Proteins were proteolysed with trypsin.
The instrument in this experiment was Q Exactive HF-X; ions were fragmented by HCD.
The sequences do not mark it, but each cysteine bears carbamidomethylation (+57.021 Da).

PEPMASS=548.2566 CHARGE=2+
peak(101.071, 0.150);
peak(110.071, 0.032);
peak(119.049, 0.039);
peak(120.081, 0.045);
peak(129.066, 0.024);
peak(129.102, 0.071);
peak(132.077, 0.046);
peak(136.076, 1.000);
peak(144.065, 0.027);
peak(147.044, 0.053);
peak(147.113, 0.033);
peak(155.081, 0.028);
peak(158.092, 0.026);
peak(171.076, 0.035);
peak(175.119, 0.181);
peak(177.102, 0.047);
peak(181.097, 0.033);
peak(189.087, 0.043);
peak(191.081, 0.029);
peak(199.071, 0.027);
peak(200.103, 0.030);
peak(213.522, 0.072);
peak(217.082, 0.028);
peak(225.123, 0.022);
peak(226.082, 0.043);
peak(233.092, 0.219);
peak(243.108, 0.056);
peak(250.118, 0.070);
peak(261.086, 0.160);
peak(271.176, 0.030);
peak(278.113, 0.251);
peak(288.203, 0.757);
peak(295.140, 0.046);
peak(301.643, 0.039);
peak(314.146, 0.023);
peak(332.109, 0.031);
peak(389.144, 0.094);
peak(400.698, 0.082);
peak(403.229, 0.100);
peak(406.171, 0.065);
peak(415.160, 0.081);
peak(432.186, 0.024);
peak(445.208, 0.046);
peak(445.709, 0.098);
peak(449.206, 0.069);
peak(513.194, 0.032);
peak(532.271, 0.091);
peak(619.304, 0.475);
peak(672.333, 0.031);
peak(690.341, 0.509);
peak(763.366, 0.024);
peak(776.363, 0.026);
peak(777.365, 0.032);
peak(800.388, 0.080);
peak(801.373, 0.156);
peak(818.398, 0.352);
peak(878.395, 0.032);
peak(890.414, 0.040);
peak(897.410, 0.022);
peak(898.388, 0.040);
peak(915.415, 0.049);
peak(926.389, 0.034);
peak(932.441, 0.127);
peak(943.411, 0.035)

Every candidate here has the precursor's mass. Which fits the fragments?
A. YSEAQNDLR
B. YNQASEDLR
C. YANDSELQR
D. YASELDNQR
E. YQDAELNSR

It's B: YNQASEDLR. A count of matched b and y ions gives 4 for A, 10 for B, 2 for C, 2 for D and 2 for E.

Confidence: 99%
Interpreted peaks: 101.071 Imm-Q; 136.076 Imm-Y; 158.092 y1-NH3; 175.119 y1; 189.087 int. SE-CO; 199.071 int. SE-H2O; 200.103 int. QA; 217.082 int. SE; 243.108 int. NQ; 250.118 a2; 261.086 b2-NH3; 271.176 y2-NH3; 278.113 b2; 288.203 y2; 301.643 y5-NH3(2+); 314.146 int. NQA; 332.109 int. SED; 389.144 b3-NH3; 400.698 y7-H2O(2+); 403.229 y3; 406.171 b3; 532.271 y4; 619.304 y5; 672.333 y6-H2O; 690.341 y6; 800.388 y7-H2O; 801.373 y7-NH3; 818.398 y7; 915.415 y8-NH3; 932.441 y8